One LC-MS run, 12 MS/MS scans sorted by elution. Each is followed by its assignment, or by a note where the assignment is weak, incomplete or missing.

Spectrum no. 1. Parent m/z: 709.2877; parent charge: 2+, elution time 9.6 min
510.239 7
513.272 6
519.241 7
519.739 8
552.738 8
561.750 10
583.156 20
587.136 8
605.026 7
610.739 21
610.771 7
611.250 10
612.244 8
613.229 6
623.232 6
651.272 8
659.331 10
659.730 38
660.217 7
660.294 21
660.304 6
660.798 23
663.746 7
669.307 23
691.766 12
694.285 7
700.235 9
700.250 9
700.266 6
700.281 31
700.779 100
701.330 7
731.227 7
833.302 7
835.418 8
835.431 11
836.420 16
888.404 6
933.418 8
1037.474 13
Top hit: Y[Phospho]HSDFNRQDR (confidence 60%)
Precursor neutral mass: 1416.561 Da
Assignments:
510.239 7 y8-18^2
513.272 6 unassigned
519.241 7 y8^2
519.739 8 y8^2+i
552.738 8 unassigned
561.750 10 unassigned
583.156 20 b4
587.136 8 unassigned
605.026 7 unassigned
610.739 21 unassigned
610.771 7 unassigned
611.250 10 unassigned
612.244 8 unassigned
613.229 6 b9-18^2
623.232 6 unassigned
651.272 8 unassigned
659.331 10 unassigned
659.730 38 unassigned
660.217 7 unassigned
660.294 21 precursor-98^2
660.304 6 unassigned
660.798 23 precursor-98^2+i
663.746 7 unassigned
669.307 23 unassigned
691.766 12 unassigned
694.285 7 unassigned
700.235 9 unassigned
700.250 9 unassigned
700.266 6 unassigned
700.281 31 precursor-18^2
700.779 100 precursor-17^2
701.330 7 unassigned
731.227 7 unassigned
833.302 7 unassigned
835.418 8 y6
835.431 11 unassigned
836.420 16 unassigned
888.404 6 unassigned
933.418 8 y7-17
1037.474 13 y8

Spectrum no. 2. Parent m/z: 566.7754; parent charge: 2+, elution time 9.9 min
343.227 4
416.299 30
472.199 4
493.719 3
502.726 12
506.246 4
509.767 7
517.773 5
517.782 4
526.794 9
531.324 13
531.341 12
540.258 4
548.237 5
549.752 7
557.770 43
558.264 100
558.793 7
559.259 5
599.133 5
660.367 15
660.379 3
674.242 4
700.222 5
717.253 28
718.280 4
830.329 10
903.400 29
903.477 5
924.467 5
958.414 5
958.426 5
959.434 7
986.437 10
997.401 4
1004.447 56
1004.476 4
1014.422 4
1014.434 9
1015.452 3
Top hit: KTY[Phospho]EDLKR (confidence 99%)
Elemental formula: C46H78N13O18P
Theoretical neutral mass: 1131.5325 Da
Bonds covered: 7 of 7
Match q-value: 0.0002
Precursor neutral mass: 1131.536 Da
Assignments:
343.227 4 unassigned
416.299 30 y3
472.199 4 unassigned
493.719 3 y7-18^2
502.726 12 y7^2
506.246 4 unassigned
509.767 7 unassigned
517.773 5 unassigned
517.782 4 precursor-98^2
526.794 9 unassigned
531.324 13 y4
531.341 12 unassigned
540.258 4 unassigned
548.237 5 unassigned
549.752 7 unassigned
557.770 43 precursor-18^2
558.264 100 precursor-17^2
558.793 7 unassigned
559.259 5 unassigned
599.133 5 unassigned
660.367 15 y5
660.379 3 unassigned
674.242 4 unassigned
700.222 5 b5-17
717.253 28 b5
718.280 4 unassigned
830.329 10 b6
903.400 29 y6
903.477 5 unassigned
924.467 5 unassigned
958.414 5 unassigned
958.426 5 b7
959.434 7 unassigned
986.437 10 y7-18
997.401 4 unassigned
1004.447 56 y7
1004.476 4 unassigned
1014.422 4 unassigned
1014.434 9 unassigned
1015.452 3 unassigned

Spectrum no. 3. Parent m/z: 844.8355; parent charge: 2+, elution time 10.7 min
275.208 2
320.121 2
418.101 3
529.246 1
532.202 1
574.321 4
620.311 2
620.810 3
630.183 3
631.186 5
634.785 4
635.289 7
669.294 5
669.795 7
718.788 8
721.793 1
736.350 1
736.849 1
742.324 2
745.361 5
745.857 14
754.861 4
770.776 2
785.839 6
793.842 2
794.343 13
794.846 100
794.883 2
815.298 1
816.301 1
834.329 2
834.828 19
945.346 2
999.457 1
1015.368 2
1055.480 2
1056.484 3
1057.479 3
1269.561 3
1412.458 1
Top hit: S[Phospho]RSESETS[Phospho]TM[Oxidation]AAKK (confidence 10%) / SRSES[Phospho]ETS[Phospho]TM[Oxidation]AAKK (confidence 10%) / SRS[Phospho]ESETS[Phospho]TM[Oxidation]AAKK (confidence 5%) / S[Phospho]RSESETST[Phospho]M[Oxidation]AAKK (confidence 5%)
Precursor neutral mass: 1687.656 Da
Assignments (top candidate):
275.208 2 y2
320.121 2 unassigned
418.101 3 unassigned
529.246 1 b5-98
532.202 1 unassigned
574.321 4 unassigned
620.311 2 unassigned
620.810 3 unassigned
630.183 3 unassigned
631.186 5 unassigned
634.785 4 unassigned
635.289 7 unassigned
669.294 5 unassigned
669.795 7 unassigned
718.788 8 unassigned
721.793 1 unassigned
736.350 1 unassigned
736.849 1 unassigned
742.324 2 unassigned
745.361 5 unassigned
745.857 14 unassigned
754.861 4 unassigned
770.776 2 unassigned
785.839 6 unassigned
793.842 2 unassigned
794.343 13 unassigned
794.846 100 unassigned
794.883 2 unassigned
815.298 1 unassigned
816.301 1 unassigned
834.329 2 unassigned
834.828 19 unassigned
945.346 2 unassigned
999.457 1 unassigned
1015.368 2 unassigned
1055.480 2 unassigned
1056.484 3 unassigned
1057.479 3 unassigned
1269.561 3 unassigned
1412.458 1 unassigned

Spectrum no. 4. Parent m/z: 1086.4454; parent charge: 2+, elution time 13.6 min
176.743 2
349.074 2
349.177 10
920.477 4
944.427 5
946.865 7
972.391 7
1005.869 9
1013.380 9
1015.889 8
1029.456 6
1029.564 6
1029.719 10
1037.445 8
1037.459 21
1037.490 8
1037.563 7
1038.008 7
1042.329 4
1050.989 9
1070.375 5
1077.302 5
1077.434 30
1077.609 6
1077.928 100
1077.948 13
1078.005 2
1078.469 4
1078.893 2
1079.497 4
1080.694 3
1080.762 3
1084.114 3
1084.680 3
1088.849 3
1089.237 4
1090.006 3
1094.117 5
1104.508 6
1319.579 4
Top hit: QRGSETDTDSEIHES[Phospho]ASDK (confidence 25%) / QRGS[Phospho]ETDTDSEIHESASDK (confidence 15%) / QRGSETDTDSEIHESAS[Phospho]DK (confidence 10%) / QRGSET[Phospho]DTDSEIHESASDK (confidence 5%)
Precursor neutral mass: 2170.876 Da
Assignments (top candidate):
176.743 2 unassigned
349.074 2 unassigned
349.177 10 y3
920.477 4 unassigned
944.427 5 unassigned
946.865 7 b17-18^2
972.391 7 b9-18
1005.869 9 unassigned
1013.380 9 b18^2
1015.889 8 unassigned
1029.456 6 unassigned
1029.564 6 unassigned
1029.719 10 unassigned
1037.445 8 precursor-98^2
1037.459 21 unassigned
1037.490 8 unassigned
1037.563 7 unassigned
1038.008 7 unassigned
1042.329 4 unassigned
1050.989 9 unassigned
1070.375 5 unassigned
1077.302 5 unassigned
1077.434 30 b10
1077.609 6 unassigned
1077.928 100 precursor-17^2
1077.948 13 unassigned
1078.005 2 unassigned
1078.469 4 unassigned
1078.893 2 unassigned
1079.497 4 unassigned
1080.694 3 unassigned
1080.762 3 unassigned
1084.114 3 unassigned
1084.680 3 unassigned
1088.849 3 unassigned
1089.237 4 unassigned
1090.006 3 unassigned
1094.117 5 unassigned
1104.508 6 unassigned
1319.579 4 b12

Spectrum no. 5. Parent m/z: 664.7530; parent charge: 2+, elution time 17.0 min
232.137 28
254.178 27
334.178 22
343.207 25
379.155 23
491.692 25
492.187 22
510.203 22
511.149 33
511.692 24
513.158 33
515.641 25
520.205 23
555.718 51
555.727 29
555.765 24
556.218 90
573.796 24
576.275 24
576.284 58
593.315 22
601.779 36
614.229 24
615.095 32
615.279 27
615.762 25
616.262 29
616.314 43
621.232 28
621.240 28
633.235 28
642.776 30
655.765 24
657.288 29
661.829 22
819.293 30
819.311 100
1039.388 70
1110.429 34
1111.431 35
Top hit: SMAGYY[Phospho]QESGR (confidence 99%)
Elemental formula: C52H78N15O22PS
Theoretical neutral mass: 1327.4904 Da
Bonds covered: 7 of 10
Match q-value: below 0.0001
Precursor neutral mass: 1327.491 Da
Assignments:
232.137 28 y2
254.178 27 unassigned
334.178 22 unassigned
343.207 25 unassigned
379.155 23 unassigned
491.692 25 y7^2
492.187 22 b5-18
510.203 22 b5
511.149 33 unassigned
511.692 24 y8-17^2
513.158 33 unassigned
515.641 25 unassigned
520.205 23 y8^2
555.718 51 y9^2
555.727 29 unassigned
555.765 24 unassigned
556.218 90 unassigned
573.796 24 unassigned
576.275 24 y5
576.284 58 unassigned
593.315 22 unassigned
601.779 36 unassigned
614.229 24 unassigned
615.095 32 unassigned
615.279 27 unassigned
615.762 25 precursor-98^2
616.262 29 precursor-98^2+i
616.314 43 unassigned
621.232 28 unassigned
621.240 28 y10^2
633.235 28 unassigned
642.776 30 unassigned
655.765 24 unassigned
657.288 29 unassigned
661.829 22 unassigned
819.293 30 unassigned
819.311 100 y6
1039.388 70 y8
1110.429 34 y9
1111.431 35 y9+i

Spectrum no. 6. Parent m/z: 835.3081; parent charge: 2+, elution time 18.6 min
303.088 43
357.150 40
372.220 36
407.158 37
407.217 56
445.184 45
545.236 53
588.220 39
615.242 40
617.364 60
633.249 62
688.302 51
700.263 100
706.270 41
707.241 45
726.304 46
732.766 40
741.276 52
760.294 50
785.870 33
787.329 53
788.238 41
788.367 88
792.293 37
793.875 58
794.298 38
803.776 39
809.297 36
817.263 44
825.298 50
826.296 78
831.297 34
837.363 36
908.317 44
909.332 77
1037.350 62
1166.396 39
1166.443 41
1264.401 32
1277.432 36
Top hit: STWEEEDSGY[Phospho]GSSR (confidence 90%)
Elemental formula: C65H93N18O32P
Theoretical neutral mass: 1668.5941 Da
Bonds covered: 5 of 13
Precursor neutral mass: 1668.602 Da
Assignments:
303.088 43 unassigned
357.150 40 b3-18
372.220 36 unassigned
407.158 37 unassigned
407.217 56 unassigned
445.184 45 unassigned
545.236 53 unassigned
588.220 39 unassigned
615.242 40 b5-18
617.364 60 unassigned
633.249 62 b5
688.302 51 unassigned
700.263 100 unassigned
706.270 41 unassigned
707.241 45 unassigned
726.304 46 unassigned
732.766 40 unassigned
741.276 52 y12^2
760.294 50 unassigned
785.870 33 unassigned
787.329 53 unassigned
788.238 41 unassigned
788.367 88 unassigned
792.293 37 unassigned
793.875 58 unassigned
794.298 38 unassigned
803.776 39 unassigned
809.297 36 unassigned
817.263 44 unassigned
825.298 50 unassigned
826.296 78 precursor-18^2
831.297 34 unassigned
837.363 36 unassigned
908.317 44 y8
909.332 77 unassigned
1037.350 62 y9
1166.396 39 y10
1166.443 41 unassigned
1264.401 32 b10
1277.432 36 y11-18

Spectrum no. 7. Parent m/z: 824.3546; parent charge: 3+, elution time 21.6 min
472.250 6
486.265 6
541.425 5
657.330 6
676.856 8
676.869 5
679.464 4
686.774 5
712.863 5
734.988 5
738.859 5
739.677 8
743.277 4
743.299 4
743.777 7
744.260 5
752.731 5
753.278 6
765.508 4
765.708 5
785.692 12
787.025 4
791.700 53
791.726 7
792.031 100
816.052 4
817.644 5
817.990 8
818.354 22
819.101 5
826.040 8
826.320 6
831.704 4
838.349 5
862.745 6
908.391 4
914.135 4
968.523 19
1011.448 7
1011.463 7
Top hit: SS[Phospho]PVNNHHS[Phospho]PGQTPTLGQPEAR (confidence 15%) / SSPVNNHHS[Phospho]PGQT[Phospho]PTLGQPEAR (confidence 15%) / SS[Phospho]PVNNHHSPGQT[Phospho]PTLGQPEAR (confidence 10%) / S[Phospho]SPVNNHHS[Phospho]PGQTPTLGQPEAR (confidence 10%)
Precursor neutral mass: 2470.042 Da
Assignments (top candidate):
472.250 6 y4
486.265 6 unassigned
541.425 5 unassigned
657.330 6 y6
676.856 8 unassigned
676.869 5 unassigned
679.464 4 unassigned
686.774 5 unassigned
712.863 5 unassigned
734.988 5 unassigned
738.859 5 unassigned
739.677 8 y20^3
743.277 4 b13-18^2
743.299 4 unassigned
743.777 7 b13-18^2+i
744.260 5 unassigned
752.731 5 unassigned
753.278 6 unassigned
765.508 4 unassigned
765.708 5 unassigned
785.692 12 unassigned
787.025 4 unassigned
791.700 53 precursor-98^3
791.726 7 unassigned
792.031 100 precursor-98^3+i
816.052 4 unassigned
817.644 5 unassigned
817.990 8 unassigned
818.354 22 precursor-18^3
819.101 5 unassigned
826.040 8 unassigned
826.320 6 unassigned
831.704 4 unassigned
838.349 5 unassigned
862.745 6 unassigned
908.391 4 unassigned
914.135 4 unassigned
968.523 19 y9
1011.448 7 unassigned
1011.463 7 unassigned

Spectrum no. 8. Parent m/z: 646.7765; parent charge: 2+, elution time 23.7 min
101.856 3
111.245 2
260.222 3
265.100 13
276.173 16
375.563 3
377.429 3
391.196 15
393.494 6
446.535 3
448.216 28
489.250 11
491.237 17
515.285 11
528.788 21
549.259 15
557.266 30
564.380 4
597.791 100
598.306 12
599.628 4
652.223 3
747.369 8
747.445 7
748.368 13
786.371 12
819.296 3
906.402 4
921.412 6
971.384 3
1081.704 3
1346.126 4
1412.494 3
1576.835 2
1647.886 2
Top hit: [Gln->pyro-Glu]-QPLSPS[Phospho]ATGDTR (confidence 45%) / [Gln->pyro-Glu]-QPLS[Phospho]PSATGDTR (confidence 40%)
Precursor neutral mass: 1291.538 Da
Assignments (top candidate):
101.856 3 unassigned
111.245 2 unassigned
260.222 3 unassigned
265.100 13 unassigned
276.173 16 unassigned
375.563 3 unassigned
377.429 3 unassigned
391.196 15 y3
393.494 6 unassigned
446.535 3 unassigned
448.216 28 y4
489.250 11 unassigned
491.237 17 unassigned
515.285 11 unassigned
528.788 21 unassigned
549.259 15 y5
557.266 30 unassigned
564.380 4 unassigned
597.791 100 precursor-98^2
598.306 12 unassigned
599.628 4 unassigned
652.223 3 unassigned
747.369 8 b8-98
747.445 7 unassigned
748.368 13 unassigned
786.371 12 y8-98
819.296 3 unassigned
906.402 4 unassigned
921.412 6 unassigned
971.384 3 y9
1081.704 3 unassigned
1346.126 4 unassigned
1412.494 3 unassigned
1576.835 2 unassigned
1647.886 2 unassigned

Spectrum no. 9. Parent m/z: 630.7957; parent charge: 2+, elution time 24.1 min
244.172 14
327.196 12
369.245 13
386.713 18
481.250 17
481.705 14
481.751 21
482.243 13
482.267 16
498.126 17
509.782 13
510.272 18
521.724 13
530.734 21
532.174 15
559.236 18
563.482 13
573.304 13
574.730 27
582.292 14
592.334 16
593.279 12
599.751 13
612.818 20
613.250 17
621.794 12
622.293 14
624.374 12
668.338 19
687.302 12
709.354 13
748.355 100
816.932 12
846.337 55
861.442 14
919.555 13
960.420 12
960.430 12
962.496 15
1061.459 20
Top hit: SLTISAS[Phospho]GSTTR (confidence 40%) / SLTISASGS[Phospho]TTR (confidence 20%) / SLTIS[Phospho]ASGSTTR (confidence 15%) / SLTISASGST[Phospho]TR (confidence 5%)
Precursor neutral mass: 1259.577 Da
Assignments (top candidate):
244.172 14 unassigned
327.196 12 unassigned
369.245 13 unassigned
386.713 18 unassigned
481.250 17 unassigned
481.705 14 unassigned
481.751 21 y10-98^2
482.243 13 unassigned
482.267 16 unassigned
498.126 17 unassigned
509.782 13 unassigned
510.272 18 unassigned
521.724 13 y10-18^2
530.734 21 y10^2
532.174 15 unassigned
559.236 18 unassigned
563.482 13 unassigned
573.304 13 unassigned
574.730 27 unassigned
582.292 14 unassigned
592.334 16 unassigned
593.279 12 unassigned
599.751 13 unassigned
612.818 20 unassigned
613.250 17 unassigned
621.794 12 precursor-18^2
622.293 14 precursor-17^2
624.374 12 unassigned
668.338 19 unassigned
687.302 12 unassigned
709.354 13 unassigned
748.355 100 y8-98
816.932 12 unassigned
846.337 55 y8
861.442 14 y9-98
919.555 13 unassigned
960.420 12 unassigned
960.430 12 unassigned
962.496 15 y10-98
1061.459 20 unassigned

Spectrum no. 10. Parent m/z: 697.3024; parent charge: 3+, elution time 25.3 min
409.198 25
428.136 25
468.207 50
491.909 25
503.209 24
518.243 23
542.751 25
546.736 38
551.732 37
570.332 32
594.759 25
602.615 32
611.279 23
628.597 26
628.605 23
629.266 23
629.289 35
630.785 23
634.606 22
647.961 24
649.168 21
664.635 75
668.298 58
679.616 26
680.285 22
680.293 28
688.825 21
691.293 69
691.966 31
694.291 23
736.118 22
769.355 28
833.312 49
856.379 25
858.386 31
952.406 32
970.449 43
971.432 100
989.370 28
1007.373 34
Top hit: ST[Phospho]PSHGSVSSLNSTGSLS[Phospho]PK (confidence 30%) / STPS[Phospho]HGSVSSLNSTGSLS[Phospho]PK (confidence 20%) / S[Phospho]TPSHGSVSSLNSTGSLS[Phospho]PK (confidence 20%) / STPSHGS[Phospho]VSSLNSTGSLS[Phospho]PK (confidence 15%)
Precursor neutral mass: 2088.885 Da
Assignments (top candidate):
409.198 25 unassigned
428.136 25 unassigned
468.207 50 unassigned
491.909 25 unassigned
503.209 24 unassigned
518.243 23 unassigned
542.751 25 unassigned
546.736 38 unassigned
551.732 37 b11-18^2
570.332 32 y6-98
594.759 25 unassigned
602.615 32 unassigned
611.279 23 y5
628.597 26 unassigned
628.605 23 unassigned
629.266 23 unassigned
629.289 35 y12^2
630.785 23 unassigned
634.606 22 unassigned
647.961 24 unassigned
649.168 21 unassigned
664.635 75 precursor-98^3
668.298 58 y6
679.616 26 unassigned
680.285 22 unassigned
680.293 28 unassigned
688.825 21 unassigned
691.293 69 precursor-18^3
691.966 31 unassigned
694.291 23 unassigned
736.118 22 unassigned
769.355 28 y7
833.312 49 b8
856.379 25 y8
858.386 31 unassigned
952.406 32 y9-18
970.449 43 unassigned
971.432 100 unassigned
989.370 28 b10-18
1007.373 34 b10

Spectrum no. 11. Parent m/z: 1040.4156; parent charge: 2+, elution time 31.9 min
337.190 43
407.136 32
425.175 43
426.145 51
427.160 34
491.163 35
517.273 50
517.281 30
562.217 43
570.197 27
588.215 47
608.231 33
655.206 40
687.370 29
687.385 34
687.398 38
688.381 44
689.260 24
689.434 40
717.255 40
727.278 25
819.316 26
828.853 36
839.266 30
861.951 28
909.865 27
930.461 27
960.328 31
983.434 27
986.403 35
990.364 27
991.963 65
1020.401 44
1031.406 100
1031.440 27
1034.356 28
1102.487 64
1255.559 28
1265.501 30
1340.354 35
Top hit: C[Carbamidomethyl]TYYETC[Carbamidomethyl]ATY[Phospho]GLNVER (confidence 70%) / C[Carbamidomethyl]TYYETC[Carbamidomethyl]AT[Phospho]YGLNVER (confidence 15%)
Precursor neutral mass: 2078.817 Da
Assignments (top candidate):
337.190 43 unassigned
407.136 32 b3-18
425.175 43 unassigned
426.145 51 unassigned
427.160 34 unassigned
491.163 35 unassigned
517.273 50 y4
517.281 30 unassigned
562.217 43 unassigned
570.197 27 b4-18
588.215 47 b4
608.231 33 unassigned
655.206 40 unassigned
687.370 29 unassigned
687.385 34 y6
687.398 38 unassigned
688.381 44 unassigned
689.260 24 a5
689.434 40 unassigned
717.255 40 b5
727.278 25 unassigned
819.316 26 unassigned
828.853 36 unassigned
839.266 30 unassigned
861.951 28 unassigned
909.865 27 y14^2
930.461 27 unassigned
960.328 31 b7-18
983.434 27 unassigned
986.403 35 unassigned
990.364 27 unassigned
991.963 65 unassigned
1020.401 44 unassigned
1031.406 100 precursor-18^2
1031.440 27 y8
1034.356 28 unassigned
1102.487 64 y9
1255.559 28 unassigned
1265.501 30 unassigned
1340.354 35 unassigned

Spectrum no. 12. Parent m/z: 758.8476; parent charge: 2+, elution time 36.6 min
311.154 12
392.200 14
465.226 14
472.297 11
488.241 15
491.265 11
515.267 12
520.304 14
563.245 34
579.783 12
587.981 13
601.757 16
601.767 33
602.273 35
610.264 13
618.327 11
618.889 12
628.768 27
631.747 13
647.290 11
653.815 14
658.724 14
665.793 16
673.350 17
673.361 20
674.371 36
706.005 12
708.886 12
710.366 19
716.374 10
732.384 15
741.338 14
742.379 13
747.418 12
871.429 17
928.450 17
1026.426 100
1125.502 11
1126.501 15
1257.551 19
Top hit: IFMVGES[Phospho]PQVSSR (confidence 98%)
Elemental formula: C62H102N17O23PS
Theoretical neutral mass: 1515.6793 Da
Bonds covered: 4 of 12
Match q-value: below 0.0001
Precursor neutral mass: 1515.681 Da
Assignments:
311.154 12 unassigned
392.200 14 b3
465.226 14 unassigned
472.297 11 unassigned
488.241 15 unassigned
491.265 11 b4
515.267 12 unassigned
520.304 14 unassigned
563.245 34 y10^2
579.783 12 y11-98^2
587.981 13 unassigned
601.757 16 unassigned
601.767 33 unassigned
602.273 35 unassigned
610.264 13 unassigned
618.327 11 unassigned
618.889 12 unassigned
628.768 27 y11^2
631.747 13 unassigned
647.290 11 unassigned
653.815 14 unassigned
658.724 14 unassigned
665.793 16 unassigned
673.350 17 unassigned
673.361 20 y6
674.371 36 unassigned
706.005 12 unassigned
708.886 12 unassigned
710.366 19 unassigned
716.374 10 unassigned
732.384 15 unassigned
741.338 14 unassigned
742.379 13 y7-98
747.418 12 unassigned
871.429 17 y8-98
928.450 17 y9-98
1026.426 100 y9
1125.502 11 y10
1126.501 15 unassigned
1257.551 19 unassigned

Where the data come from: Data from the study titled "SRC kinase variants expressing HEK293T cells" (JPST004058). Biological source: Homo sapiens. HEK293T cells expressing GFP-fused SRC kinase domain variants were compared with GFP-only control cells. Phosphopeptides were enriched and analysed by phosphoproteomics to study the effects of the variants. Experimental condition: strain: HEK293T; material: cell lysate; extract: TiO2 phosphopeptide enrichment. Digestion of the proteins employed trypsin.